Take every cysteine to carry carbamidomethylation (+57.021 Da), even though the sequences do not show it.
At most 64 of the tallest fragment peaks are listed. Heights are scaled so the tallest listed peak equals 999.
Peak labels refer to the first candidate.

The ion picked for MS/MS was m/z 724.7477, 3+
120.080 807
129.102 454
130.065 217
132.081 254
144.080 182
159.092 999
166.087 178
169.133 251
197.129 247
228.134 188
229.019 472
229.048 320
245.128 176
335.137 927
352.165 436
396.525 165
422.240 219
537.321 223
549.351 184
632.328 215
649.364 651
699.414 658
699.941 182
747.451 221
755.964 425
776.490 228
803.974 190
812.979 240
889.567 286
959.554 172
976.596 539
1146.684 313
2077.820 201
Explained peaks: 159.092 (W immonium); 120.080 (F immonium); 699.414 (b13^2); 649.364 (int PPLNLN); 976.596 (b9); 352.165 (y2); 755.964 (b14^2); 889.567 (b8); 169.133 (int PV-28); 197.129 (int PV); 812.979 (b15^2); 776.490 (b7); 537.321 (b10^2); 747.451 (b14-17^2); 422.240 (int PPLN); 803.974 (b15-18^2); 228.134 (int LN); 549.351 (b5); 166.087 (y1); 959.554 (b9-17)
Shortlist:
1) KVAHILNISPPLNLNPVWF: 99%
PTMs: none
Bonds covered: 10 of 18
From protein: Hydroxysteroid dehydrogenase-like protein 2 (HSDL2, Q6YN16)
Taxon: Homo sapiens
Order taken from the database: K1-I5, L6-N7, P11-N13, P16-V17

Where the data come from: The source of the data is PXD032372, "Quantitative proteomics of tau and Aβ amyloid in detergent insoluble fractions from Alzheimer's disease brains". Organism: Homo sapiens. Experimental condition: material: frontal cortex; clinical group: Alzheimer's disease. The protease used was Lys-N. How were the spectra acquired? On Orbitrap Eclipse, using HCD.